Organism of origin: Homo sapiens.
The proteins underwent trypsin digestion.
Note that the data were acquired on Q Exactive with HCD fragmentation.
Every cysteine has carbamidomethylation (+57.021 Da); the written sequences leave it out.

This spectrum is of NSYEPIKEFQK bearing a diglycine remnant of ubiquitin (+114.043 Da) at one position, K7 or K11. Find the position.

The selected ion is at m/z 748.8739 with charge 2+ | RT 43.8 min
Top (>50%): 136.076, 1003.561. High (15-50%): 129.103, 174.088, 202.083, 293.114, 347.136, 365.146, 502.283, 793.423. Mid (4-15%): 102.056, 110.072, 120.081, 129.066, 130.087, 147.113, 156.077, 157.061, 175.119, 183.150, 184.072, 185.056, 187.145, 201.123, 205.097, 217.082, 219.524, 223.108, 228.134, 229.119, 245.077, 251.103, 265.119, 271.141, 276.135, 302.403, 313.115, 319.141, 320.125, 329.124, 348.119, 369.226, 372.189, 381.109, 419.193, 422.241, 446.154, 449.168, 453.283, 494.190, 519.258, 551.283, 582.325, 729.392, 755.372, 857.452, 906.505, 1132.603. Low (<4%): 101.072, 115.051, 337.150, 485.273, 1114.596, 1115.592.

The observation of y1+ at 147.113, y3+ at 422.241 and y4+ at 551.283 is consistent with K7 and inconsistent with K11. K7 bears the modification, and the peptide is NSYEPIK(gg)EFQK.

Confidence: 0.99
Peaks accounted for: y1+ at 147.11, y3+ at 422.24, y4+ at 551.28, y5+ at 793.42, y6+ at 906.51, y7+ at 1003.56, y7++ at 502.28, y8+ at 1132.60, b2+ at 202.08, b3+ at 365.15, b4+ at 494.19, y1-H2O+ at 129.10, y1-NH3+ at 130.09, y8-H2O+ at 1114.60, b2-H2O+ at 184.07, b2-NH3+ at 185.06, b3-H2O+ at 347.14, b3-NH3+ at 348.12, a2+ at 174.09, a3+ at 337.15, int. SY-CO at 223.11, int. SY at 251.10, int. YE-CO at 265.12, int. FQ at 276.14, int. YE at 293.11, int. K(gg)E at 372.19, int. PIK(gg) at 453.28, int. IK(gg)E at 485.27, int. K(gg)EF at 519.26, int. EPIK(gg) at 582.33, int. PIK(gg)EF at 729.39, int. PIK(gg)EFQ at 857.45, imm Q at 101.07, imm E at 102.06, imm F at 120.08, imm Y at 136.08, y8-H2O+ iso1 at 1115.59